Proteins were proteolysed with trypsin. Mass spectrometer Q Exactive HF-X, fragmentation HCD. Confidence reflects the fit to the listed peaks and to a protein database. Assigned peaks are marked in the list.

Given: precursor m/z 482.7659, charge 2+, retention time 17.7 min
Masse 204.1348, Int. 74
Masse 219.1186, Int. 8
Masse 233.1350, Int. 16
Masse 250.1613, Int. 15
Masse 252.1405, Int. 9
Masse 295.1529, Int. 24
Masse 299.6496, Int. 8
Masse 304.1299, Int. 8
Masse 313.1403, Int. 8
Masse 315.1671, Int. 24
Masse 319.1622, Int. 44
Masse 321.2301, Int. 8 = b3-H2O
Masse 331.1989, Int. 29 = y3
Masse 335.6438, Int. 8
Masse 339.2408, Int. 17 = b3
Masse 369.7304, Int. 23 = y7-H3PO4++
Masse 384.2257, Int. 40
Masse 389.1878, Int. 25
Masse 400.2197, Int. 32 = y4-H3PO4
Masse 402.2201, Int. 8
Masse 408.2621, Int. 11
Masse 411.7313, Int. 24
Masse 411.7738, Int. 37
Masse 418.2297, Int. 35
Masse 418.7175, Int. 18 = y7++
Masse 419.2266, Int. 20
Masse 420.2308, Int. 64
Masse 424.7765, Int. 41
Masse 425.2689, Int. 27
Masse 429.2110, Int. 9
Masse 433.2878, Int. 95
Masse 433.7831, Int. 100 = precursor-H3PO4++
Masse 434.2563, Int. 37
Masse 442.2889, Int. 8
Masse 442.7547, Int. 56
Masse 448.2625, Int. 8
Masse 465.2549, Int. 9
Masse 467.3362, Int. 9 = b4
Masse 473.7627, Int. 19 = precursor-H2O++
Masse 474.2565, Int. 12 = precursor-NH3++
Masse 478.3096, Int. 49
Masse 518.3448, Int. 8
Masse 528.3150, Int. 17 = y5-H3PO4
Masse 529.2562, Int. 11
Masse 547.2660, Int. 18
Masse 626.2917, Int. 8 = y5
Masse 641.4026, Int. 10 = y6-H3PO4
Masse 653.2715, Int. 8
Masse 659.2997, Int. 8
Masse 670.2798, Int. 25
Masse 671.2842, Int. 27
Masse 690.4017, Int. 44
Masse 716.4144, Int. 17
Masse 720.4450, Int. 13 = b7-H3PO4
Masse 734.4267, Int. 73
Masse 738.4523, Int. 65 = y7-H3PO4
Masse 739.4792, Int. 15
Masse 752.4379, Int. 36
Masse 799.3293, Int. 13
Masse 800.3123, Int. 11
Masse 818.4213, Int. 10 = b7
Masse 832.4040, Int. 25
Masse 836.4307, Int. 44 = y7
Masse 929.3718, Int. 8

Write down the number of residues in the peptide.
8 residues.

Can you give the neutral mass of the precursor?
It comes to 963.517 Da, via (m/z − 1.00728) × 2.

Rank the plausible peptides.
KPIKS(+79.97)PSK - near certain

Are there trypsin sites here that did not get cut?
1, located after K4.

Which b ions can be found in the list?
b3, b4 and b7.